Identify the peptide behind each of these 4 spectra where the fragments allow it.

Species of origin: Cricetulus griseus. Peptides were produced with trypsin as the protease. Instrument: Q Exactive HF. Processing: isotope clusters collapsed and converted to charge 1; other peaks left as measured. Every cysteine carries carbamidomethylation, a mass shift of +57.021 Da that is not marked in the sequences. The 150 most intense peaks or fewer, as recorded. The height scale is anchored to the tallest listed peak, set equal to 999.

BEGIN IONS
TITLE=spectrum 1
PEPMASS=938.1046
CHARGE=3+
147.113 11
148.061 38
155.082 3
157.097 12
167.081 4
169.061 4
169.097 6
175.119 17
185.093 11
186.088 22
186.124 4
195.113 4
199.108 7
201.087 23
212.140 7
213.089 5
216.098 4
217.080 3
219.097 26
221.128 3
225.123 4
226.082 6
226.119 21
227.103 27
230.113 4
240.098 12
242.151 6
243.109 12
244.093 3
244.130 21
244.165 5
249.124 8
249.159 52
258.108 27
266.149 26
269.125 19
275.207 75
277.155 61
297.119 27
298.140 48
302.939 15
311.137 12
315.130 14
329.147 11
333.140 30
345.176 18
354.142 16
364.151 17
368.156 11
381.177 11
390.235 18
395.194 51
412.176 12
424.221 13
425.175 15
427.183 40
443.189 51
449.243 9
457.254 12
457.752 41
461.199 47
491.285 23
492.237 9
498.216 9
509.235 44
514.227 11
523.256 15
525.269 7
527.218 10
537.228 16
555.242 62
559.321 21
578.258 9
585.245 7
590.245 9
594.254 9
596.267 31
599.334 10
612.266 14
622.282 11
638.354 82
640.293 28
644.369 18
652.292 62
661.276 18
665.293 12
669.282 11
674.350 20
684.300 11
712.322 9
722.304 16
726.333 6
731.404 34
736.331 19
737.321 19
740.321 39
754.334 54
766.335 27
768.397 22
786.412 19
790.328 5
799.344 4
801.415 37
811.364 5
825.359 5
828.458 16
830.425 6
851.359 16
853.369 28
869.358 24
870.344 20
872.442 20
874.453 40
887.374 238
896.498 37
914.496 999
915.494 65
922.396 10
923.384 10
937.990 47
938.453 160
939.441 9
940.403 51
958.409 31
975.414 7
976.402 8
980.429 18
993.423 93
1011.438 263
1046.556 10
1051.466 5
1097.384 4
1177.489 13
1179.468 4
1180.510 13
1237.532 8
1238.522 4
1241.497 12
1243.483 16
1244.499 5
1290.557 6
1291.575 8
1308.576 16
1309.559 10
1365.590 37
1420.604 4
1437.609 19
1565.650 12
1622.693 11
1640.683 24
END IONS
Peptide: no reliable match
Precursor neutral mass: 2811.292 Da

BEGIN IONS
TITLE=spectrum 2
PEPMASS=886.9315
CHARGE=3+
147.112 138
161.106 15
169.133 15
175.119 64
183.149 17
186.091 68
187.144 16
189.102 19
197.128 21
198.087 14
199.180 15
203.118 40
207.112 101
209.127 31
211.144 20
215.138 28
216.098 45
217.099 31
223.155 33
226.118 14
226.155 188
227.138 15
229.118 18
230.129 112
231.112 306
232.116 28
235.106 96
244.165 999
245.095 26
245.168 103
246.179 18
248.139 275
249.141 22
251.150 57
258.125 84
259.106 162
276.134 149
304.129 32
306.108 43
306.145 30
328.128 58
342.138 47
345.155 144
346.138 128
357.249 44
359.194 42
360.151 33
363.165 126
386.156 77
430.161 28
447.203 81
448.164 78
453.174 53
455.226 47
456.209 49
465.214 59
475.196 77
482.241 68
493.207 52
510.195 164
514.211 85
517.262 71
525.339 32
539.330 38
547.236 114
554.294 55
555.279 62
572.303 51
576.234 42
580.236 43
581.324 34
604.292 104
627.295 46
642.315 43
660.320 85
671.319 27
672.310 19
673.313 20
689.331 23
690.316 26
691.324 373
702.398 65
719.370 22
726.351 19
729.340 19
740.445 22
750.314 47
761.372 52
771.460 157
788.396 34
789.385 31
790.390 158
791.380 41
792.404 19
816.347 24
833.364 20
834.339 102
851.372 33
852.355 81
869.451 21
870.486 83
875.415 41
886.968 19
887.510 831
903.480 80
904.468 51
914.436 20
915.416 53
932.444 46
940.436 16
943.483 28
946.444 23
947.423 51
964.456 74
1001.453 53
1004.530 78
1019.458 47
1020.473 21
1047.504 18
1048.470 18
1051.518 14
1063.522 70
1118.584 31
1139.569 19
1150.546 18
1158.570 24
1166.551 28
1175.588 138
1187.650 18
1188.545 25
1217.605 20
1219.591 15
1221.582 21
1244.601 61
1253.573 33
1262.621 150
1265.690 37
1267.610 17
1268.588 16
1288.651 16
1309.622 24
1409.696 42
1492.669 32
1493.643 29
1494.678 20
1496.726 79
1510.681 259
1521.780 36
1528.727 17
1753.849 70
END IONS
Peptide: no confident match
Precursor neutral mass: 2657.773 Da

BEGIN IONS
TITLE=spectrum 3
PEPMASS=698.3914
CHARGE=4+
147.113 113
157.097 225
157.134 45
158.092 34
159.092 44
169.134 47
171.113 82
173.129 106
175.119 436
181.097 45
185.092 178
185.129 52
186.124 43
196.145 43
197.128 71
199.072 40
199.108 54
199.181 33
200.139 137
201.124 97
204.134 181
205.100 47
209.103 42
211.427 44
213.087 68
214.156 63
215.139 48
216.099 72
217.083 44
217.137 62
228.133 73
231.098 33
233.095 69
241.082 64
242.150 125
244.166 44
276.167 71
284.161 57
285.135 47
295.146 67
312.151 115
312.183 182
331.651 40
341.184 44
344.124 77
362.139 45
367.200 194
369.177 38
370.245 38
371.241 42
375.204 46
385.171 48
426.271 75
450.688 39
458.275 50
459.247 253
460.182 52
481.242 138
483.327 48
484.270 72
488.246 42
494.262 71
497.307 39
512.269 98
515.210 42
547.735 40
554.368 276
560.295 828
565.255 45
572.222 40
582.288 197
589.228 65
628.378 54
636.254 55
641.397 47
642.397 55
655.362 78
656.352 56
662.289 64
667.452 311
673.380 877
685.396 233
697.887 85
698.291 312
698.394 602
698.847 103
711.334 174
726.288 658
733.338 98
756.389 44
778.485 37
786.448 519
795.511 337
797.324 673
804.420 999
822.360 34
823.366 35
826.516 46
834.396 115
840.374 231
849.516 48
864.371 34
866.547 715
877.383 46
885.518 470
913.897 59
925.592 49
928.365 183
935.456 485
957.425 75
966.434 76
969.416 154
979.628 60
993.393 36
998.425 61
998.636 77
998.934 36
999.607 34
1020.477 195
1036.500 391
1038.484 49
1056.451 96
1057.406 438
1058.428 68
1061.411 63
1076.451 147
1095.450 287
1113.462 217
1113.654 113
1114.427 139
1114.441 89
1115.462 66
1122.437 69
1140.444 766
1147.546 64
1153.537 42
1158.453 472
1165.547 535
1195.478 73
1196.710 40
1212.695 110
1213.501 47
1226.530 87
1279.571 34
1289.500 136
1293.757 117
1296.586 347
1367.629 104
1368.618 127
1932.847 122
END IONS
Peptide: unknown
Precursor neutral mass: 2789.536 Da

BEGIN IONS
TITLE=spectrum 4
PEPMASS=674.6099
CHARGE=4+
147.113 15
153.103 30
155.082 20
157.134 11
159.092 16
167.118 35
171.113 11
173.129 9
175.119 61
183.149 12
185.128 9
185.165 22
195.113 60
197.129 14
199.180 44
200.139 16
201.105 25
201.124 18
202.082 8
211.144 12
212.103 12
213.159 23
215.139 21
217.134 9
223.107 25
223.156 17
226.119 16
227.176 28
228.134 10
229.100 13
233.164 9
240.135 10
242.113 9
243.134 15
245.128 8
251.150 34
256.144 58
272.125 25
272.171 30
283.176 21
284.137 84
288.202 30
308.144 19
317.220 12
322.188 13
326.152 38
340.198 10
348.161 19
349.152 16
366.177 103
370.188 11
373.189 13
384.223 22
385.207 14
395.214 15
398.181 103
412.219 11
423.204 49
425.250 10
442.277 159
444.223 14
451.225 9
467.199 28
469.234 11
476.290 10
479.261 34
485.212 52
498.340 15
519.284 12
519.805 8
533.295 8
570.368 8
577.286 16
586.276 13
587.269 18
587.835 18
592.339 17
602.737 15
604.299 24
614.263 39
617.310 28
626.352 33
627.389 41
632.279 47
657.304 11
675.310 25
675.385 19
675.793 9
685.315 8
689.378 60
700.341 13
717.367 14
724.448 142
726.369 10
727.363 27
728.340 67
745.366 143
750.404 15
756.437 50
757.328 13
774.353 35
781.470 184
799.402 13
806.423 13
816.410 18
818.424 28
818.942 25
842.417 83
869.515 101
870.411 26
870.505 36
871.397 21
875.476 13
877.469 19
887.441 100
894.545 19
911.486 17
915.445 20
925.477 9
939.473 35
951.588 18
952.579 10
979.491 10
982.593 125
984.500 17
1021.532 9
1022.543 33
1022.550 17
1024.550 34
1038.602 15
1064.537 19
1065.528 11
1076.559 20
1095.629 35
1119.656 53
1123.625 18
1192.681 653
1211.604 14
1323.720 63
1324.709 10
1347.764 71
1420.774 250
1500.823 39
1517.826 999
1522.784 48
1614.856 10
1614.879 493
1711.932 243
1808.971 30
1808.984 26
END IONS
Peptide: AAPWNSFLPPPPPMPGSGLGPGKPGLR
Reliability: very high
Modifications: none | Error: +0.0 ppm | Share of listed intensity explained: 66% | Cleavages seen: 20 of 26 | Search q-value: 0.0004 | Precursor neutral mass: 2694.410 Da | Residues whose order the peaks leave open: A1-P3, W4-F7, P24-G25
Fragment annotation: 155.082: internal-PG; 159.092: immonium W; 167.118: internal-PP-CO; 171.113: internal-GL; 175.119: y1+; 183.149: internal-LP-CO; 195.113: internal-PP; 201.105: internal-PM-CO; 202.082: internal-NS; 211.144: internal-LP; 212.103: internal-GPG; 228.134: internal-GLG; 229.100: internal-PM; 240.135: b3+; 242.113: internal-PGS; 256.144: internal-PW-CO; 283.176: internal-PGK; 284.137: internal-PW; 288.202: y2+; 326.152: internal-PPM; 340.198: internal-GPGK; 349.152: internal-NSF; 398.181: internal-PWN; 412.219: internal-PGSGL; 423.204: internal-PPPM; 425.250: y4-NH3+; 442.277: y4+; 476.290: y10++; 485.212: internal-PWNS; 519.805: y11++; 570.368: y5+; 587.835: y13-H2O++; 617.310: internal-PPPPPM; 627.389: y6+; 632.279: internal-PWNSF; 724.448: y7+; 745.366: internal-PWNSFL; 757.328: b7-NH3+; 774.353: b7+; 781.470: y8+; 870.411: b8-NH3+; 887.441: b8+; 894.545: y9+; 984.500: b9+; 1038.602: y11+; 1095.629: y12+; 1192.681: y13+; 1323.720: y14+; 1420.774: y15+; 1517.826: y16+; 1614.879: y17+; 1711.932: y18+; 1808.984: y19+